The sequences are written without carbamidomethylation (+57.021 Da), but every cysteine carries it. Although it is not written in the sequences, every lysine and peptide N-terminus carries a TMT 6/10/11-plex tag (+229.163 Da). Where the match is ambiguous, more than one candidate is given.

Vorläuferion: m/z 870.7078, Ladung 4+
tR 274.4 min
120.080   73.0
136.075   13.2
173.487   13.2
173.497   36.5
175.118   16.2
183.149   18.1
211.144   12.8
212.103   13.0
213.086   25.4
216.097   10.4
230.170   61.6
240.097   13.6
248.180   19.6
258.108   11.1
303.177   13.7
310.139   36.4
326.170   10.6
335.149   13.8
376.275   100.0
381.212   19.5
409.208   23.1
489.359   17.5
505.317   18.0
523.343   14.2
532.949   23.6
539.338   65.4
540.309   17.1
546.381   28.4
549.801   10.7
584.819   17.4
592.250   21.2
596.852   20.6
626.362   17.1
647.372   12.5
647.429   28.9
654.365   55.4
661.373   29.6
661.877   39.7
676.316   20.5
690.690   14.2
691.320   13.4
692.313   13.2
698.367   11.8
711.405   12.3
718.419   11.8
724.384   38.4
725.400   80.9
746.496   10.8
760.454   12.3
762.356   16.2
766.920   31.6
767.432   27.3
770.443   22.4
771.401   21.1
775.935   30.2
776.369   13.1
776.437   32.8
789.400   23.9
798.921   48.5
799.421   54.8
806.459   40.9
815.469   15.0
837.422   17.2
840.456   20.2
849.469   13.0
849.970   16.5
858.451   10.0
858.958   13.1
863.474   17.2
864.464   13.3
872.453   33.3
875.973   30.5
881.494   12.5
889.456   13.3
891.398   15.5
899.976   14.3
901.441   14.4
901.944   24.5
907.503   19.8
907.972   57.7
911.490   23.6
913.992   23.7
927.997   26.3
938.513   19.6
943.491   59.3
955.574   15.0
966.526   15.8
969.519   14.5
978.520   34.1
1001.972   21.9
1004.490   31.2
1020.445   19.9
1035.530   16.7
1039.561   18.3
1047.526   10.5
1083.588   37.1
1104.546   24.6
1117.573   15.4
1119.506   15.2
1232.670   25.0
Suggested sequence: FSKEEIEQM(ox)FAAFPPDVTGNLDYK [0.99]
Mods: oxidation on M9; Monoisotopic mass: 3478.7939 Da; Explained intensity: 42%; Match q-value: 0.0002; Precursor neutral mass: 3478.802 Da
Fragment annotation:
* 376.275 = y1
* 725.400 = b8++
* 120.080 = imm. F
* 539.338 = y2
* 230.170 = whole tag
* 943.491 = b12++
* 907.972 = b11++
* 654.365 = y3
* 799.421 = b9++ iso1
* 798.921 = b9++
* 661.877 = b7++ iso1
* 724.384 = y11++
* 310.139 = internal PPD
* 872.453 = b10++
* 661.373 = b7++
* 789.400 = y12-NH3++
* 409.208 = internal PPDV
* 596.852 = b6++
* 938.513 = y6
* 1039.561 = y7
* 863.474 = y5-H2O
* 540.309 = b5++
* 864.464 = y5-NH3
* 136.075 = imm. Y
* 881.494 = y5

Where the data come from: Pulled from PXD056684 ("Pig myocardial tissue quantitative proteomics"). The sample comes from Sus scrofa domesticus. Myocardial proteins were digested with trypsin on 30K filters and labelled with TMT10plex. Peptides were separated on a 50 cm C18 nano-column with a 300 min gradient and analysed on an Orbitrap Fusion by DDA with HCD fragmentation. Proteins were cut into peptides with trypsin. For these measurements the instrument was Orbitrap Fusion and fragmentation was done by HCD.